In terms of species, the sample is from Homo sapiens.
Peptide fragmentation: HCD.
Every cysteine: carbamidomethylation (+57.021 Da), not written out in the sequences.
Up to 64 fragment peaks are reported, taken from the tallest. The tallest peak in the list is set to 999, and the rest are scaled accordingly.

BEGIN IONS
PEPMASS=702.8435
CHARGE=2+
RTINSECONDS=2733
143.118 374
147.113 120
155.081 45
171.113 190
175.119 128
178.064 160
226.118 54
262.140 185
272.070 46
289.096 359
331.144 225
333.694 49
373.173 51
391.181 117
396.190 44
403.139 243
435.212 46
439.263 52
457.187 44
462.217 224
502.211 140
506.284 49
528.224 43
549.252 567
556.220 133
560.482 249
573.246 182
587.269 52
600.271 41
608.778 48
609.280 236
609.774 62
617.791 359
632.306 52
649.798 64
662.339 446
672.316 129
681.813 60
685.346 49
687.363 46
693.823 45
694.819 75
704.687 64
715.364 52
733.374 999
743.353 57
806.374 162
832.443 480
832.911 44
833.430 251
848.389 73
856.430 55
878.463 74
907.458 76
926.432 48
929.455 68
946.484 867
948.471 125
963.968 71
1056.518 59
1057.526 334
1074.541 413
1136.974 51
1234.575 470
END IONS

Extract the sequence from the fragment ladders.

Precursor m/z 702.8435 at 2+ works out to 1403.672 Da neutral mass.

Beginning at water plus a proton (19.018), read the y ions from the C-terminus:
y1 147.113: +128.095 = K
y2 262.140: +115.027 = D
y3 391.181: +129.041 = E
y4 462.217: +71.036 = A
y5 549.252: +87.035 = S
y6 662.339: +113.087 = L/I
y7 733.374: +71.035 = A
y8 832.443: +99.069 = V
y9 946.484: +114.041 = N
y10 1074.541: +128.057 = Q
y11 1234.575: +160.034 = C(+57.02)
From the final y ion to the whole peptide (MH+): 170.10 = a gap, perhaps A + V, or G + L/I

b series, N-terminal residue first, counted from a proton (1.007):
b2 171.113: +170.106 = a gap, perhaps A + V, or G + L/I
b3 331.144: +160.031 = C(+57.02)
b5 573.246: +242.102 = a gap, perhaps N + Q
b6 672.316: +99.070 = V
b7 743.353: +71.037 = A
b8 856.430: +113.077 = L/I

Combined: {170.106}CQNVALSAEDK. These steps give only the mass of each gap. Read L as L or I.

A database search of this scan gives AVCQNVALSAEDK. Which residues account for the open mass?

170.106 = AV (calculated 170.106)
The peptide's calculated mass is 1403.671 Da.

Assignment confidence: 99%
Peak labels: a2 = 143.12 | y1 = 147.11 | b2 = 171.11 | y2 = 262.14 | internal CQ = 289.10 | b3 = 331.14 | y3-18 = 373.17 | y3 = 391.18 | internal CQN = 403.14 | y4 = 462.22 | internal VCQN = 502.21 | y5 = 549.25 | b5-17 = 556.22 | b5 = 573.25 | y11-17(2+) = 609.28 | y11(2+) = 617.79 | y6 = 662.34 | b6 = 672.32 | y7-18 = 715.36 | y7 = 733.37 | b7 = 743.35 | y8 = 832.44 | b8 = 856.43 | y9-17 = 929.46 | y9 = 946.48 | y10-17 = 1057.53 | y10 = 1074.54 | y11 = 1234.58